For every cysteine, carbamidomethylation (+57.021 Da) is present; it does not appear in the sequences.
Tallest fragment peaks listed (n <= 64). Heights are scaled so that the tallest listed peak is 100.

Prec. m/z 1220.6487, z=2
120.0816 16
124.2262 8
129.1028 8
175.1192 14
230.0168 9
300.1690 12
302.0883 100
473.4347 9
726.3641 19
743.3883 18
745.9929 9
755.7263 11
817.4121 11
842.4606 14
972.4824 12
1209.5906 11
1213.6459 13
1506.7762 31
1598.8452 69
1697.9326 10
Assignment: LWVMNVVPVDAPDTLPIIYER, probability 0.60
Neutral mass: 2439.283 Da
Fragment ions: 175.1192 y1 | 300.1690 b2 | 726.3641 b6-NH3 | 743.3883 b6 | 842.4606 b7 | 1598.8452 y14 | 1697.9326 y15

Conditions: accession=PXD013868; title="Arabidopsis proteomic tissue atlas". This one is from Arabidopsis thaliana. Experimental condition: strain: Columbia-0; genotype: wild type. Protease used: trypsin. The peptide ions were fragmented by HCD; the mass spectrometer was Q Exactive HF.